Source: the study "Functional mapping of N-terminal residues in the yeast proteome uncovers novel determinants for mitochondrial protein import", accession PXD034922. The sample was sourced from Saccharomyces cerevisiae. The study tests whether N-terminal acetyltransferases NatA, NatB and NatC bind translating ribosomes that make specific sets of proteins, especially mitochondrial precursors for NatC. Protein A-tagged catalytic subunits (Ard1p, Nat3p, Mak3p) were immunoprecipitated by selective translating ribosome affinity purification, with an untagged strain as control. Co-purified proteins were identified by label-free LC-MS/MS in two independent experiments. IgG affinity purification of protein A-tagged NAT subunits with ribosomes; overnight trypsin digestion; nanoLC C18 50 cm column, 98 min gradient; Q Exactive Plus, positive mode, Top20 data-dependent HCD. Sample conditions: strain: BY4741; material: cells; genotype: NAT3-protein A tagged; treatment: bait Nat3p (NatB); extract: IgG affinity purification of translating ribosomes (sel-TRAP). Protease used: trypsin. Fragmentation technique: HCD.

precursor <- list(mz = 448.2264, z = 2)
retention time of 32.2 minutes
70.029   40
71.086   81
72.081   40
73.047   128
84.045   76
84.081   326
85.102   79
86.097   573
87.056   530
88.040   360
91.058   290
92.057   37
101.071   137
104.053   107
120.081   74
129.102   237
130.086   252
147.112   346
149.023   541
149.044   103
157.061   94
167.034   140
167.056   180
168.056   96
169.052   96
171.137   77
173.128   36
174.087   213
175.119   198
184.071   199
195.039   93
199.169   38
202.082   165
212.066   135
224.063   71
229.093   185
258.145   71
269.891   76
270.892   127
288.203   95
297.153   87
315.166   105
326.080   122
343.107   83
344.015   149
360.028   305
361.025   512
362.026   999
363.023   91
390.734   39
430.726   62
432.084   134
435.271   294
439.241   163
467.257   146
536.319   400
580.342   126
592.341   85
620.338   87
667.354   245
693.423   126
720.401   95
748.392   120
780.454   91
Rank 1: NNMTFIR (0.99)
Molecular formula: C38H62N12O11S; Calculated monoisotopic mass: 894.4382 Da; Precursor error: +0.1 ppm; Cleavages seen: 5 of 6; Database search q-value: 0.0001; From protein: Ribosome biogenesis protein RPF2 (RPF2, P36160); Order not shown by the fragments: none
Interpreted peaks:
imm. L/I 86.097
a(1) 87.056
imm. M 104.053
imm. F 120.081
y(1) 175.119
b(2)-NH3 212.066
b(2) 229.093
y(2) 288.203
b(3)-NH3 343.107
y(3) 435.271
y(4) 536.319
y(5) 667.354